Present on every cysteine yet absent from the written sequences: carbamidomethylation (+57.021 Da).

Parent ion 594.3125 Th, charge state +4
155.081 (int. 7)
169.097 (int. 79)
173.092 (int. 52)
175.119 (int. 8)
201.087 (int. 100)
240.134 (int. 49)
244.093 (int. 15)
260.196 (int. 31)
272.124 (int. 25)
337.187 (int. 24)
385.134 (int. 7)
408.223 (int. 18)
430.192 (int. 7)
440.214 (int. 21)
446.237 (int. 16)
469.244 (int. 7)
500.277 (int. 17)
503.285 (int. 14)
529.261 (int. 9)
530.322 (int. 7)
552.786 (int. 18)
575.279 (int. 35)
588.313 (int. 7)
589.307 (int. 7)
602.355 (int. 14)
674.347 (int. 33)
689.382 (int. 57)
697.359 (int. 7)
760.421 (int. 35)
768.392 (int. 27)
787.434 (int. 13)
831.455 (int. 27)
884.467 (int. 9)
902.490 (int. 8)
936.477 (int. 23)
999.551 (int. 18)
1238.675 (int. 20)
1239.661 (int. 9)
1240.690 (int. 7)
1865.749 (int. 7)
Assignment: AEAPAPAPSESKPAAPAAASVQDIK (prob. 0.99)
Modified residues: none | Cleavages seen: 13 of 24 | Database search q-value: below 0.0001 | Protein's organism: Pseudomonas aeruginosa | Measured neutral mass: 2373.221 Da
Ion assignments:
ion	m/z
AP internal	169.097
a2	173.092
b2	201.087
APA internal	240.134
QD internal	244.093
y2	260.196
b3	272.124
APAP internal	337.187
PAAPA internal	408.223
SVQD internal	430.192
b5	440.214
y10^2	500.277
y4	503.285
PSESK internal	529.261
y5	602.355
y6	689.382
y7	760.421
y24^3	768.392
y8	831.455
y9	902.490
b21^2	936.477
y10	999.551
y13	1238.675

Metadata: Sample source (organism): Pseudomonas aeruginosa PAO1. Sample conditions: material: cells; medium: M9 minimal medium; time: 16 h (mid-log phase). Proteins were proteolysed with trypsin. Instrument: Q Exactive.